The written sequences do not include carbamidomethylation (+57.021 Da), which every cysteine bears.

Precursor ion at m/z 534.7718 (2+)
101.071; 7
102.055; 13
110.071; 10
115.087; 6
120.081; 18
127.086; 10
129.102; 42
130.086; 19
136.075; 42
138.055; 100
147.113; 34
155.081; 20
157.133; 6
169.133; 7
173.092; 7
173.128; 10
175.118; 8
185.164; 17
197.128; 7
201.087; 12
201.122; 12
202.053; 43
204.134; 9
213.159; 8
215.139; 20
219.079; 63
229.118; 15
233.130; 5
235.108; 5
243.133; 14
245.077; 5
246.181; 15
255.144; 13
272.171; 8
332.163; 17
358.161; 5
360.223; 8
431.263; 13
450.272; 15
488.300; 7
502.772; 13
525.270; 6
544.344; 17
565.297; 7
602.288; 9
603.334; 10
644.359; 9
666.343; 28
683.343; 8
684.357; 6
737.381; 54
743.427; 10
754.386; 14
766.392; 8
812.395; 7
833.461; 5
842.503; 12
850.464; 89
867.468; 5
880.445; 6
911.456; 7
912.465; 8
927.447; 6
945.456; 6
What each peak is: 147.11 = y1, 246.18 = y2, 450.27 = y4, 565.30 = y5, 666.34 = y6, 737.38 = y7, 850.46 = y8, 219.08 = b2, 332.16 = b3, 129.10 = y1-H2O, 130.09 = y1-NH3, 155.08 = b2-CH4SO, 502.77 = precursor-CH4SO++, 120.08 = imm. F
Best candidate: AM(ox)LATDGFVK (prob. 0.99)
Mods: oxidation on M2 | Formula: C47H77N11O15S | Monoisotopic mass: 1067.5321 Da | Cleavages seen: 7 of 9 | Precursor neutral mass: 1067.529 Da | Order not shown by the fragments: A1-M2, G7-F8
Likely co-fragmented peptide: LKTEQEDTILAGVGK (3+, m/z 534.63): 204.13 = y2, 360.22 = y4, 431.26 = y5, 544.34 = y6, 945.46 = b8

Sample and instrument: The peptides come from proteins digested with trypsin. The instrument in this experiment was Orbitrap Exploris 480; ions were fragmented by HCD.